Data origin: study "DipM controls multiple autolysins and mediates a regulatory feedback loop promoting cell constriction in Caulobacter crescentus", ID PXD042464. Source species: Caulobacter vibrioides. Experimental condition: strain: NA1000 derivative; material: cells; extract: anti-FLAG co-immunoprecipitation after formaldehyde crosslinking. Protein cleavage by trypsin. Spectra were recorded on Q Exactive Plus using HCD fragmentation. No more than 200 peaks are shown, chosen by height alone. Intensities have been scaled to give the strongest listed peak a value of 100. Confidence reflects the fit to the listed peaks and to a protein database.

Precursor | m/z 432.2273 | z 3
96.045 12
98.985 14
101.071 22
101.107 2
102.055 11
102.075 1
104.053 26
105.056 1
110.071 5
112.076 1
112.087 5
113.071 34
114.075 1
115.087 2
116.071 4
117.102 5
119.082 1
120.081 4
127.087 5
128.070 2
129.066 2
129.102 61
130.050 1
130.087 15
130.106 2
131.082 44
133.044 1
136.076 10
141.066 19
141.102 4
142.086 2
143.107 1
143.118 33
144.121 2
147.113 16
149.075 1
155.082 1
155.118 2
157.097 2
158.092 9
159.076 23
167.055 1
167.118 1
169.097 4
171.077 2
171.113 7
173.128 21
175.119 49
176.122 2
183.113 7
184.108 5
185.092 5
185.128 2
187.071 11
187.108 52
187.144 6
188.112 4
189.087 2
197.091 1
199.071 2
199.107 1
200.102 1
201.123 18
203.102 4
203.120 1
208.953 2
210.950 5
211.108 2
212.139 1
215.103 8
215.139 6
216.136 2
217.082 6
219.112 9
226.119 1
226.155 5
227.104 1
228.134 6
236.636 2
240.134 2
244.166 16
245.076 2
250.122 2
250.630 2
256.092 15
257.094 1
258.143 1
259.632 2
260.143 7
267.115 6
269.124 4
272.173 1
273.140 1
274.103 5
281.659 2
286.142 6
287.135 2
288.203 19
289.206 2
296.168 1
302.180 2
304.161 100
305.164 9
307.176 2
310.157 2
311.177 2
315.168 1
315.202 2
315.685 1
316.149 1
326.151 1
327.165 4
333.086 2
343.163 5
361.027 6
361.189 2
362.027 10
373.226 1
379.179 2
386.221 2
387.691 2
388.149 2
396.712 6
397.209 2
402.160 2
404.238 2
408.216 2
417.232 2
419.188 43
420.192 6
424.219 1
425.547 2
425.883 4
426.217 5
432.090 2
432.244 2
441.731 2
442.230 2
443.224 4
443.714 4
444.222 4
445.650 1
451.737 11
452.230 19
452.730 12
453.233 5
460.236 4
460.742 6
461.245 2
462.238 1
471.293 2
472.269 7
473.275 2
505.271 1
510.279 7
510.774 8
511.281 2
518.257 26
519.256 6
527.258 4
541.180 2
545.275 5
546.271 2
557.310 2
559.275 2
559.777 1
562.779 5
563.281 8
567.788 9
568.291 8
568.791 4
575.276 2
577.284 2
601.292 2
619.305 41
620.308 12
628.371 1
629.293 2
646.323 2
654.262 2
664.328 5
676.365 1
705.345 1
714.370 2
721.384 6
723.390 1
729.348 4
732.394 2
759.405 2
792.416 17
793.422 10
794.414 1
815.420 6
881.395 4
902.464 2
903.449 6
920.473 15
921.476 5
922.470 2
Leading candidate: MKTTTLTVDER
Certainty: 0.99
PTMs: none
Mass error: +0.2 ppm
Matched intensity: 29%
Bonds covered: 9 of 10
Protein: chorismate mutase (CCNA_01173, A0A0H3C6N4)
Neutral mass: 1293.660 Da
Stretches of unproven order: M1-K2
Peak labels:
304.161,y2+
175.119,y1+
419.188,y3+
619.305,y5+
104.053,M immonium
518.257,y4+
620.308,y5+ 13C
102.055,E immonium
305.164,y2+ 13C
158.092,y1-NH3+
563.281,b5+
260.143,b2+
420.192,y3+ 13C
519.256,y4+ 13C
815.420,y7-H2O+
545.275,b5-H2O+
112.087,R-NH3 immonium
402.160,y3-NH3+
601.292,y5-H2O+
361.189,b3+
417.232,internal TTTL
101.107,K immonium
259.632,y4++
408.216,y7-H2O++
287.135,y2-NH3+
432.244,internal KTTT
732.394,y6+
310.157,y5++
176.122,y1+ 13C
759.405,b7-H2O+
462.238,b4+
676.365,b6+
316.149,internal TVD
273.140,b5-H2O++
105.056,M immonium 13C